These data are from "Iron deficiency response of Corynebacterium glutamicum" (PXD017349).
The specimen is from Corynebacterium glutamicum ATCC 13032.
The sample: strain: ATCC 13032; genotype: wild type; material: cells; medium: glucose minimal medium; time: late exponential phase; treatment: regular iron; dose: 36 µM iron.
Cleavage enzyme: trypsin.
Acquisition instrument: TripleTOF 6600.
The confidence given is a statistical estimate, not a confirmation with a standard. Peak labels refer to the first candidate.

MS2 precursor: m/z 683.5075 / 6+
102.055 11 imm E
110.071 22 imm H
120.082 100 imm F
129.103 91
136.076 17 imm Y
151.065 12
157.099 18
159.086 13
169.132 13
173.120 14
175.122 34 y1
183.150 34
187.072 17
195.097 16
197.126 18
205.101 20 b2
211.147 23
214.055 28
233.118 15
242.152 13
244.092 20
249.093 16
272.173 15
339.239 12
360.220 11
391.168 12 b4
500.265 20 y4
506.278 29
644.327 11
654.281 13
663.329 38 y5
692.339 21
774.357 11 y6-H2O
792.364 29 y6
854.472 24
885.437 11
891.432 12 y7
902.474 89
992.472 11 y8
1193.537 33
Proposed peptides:
#1 FGEGVPLKPVVKPGSWIGGDHDGNPYVTAETVEYSTHR (tentative)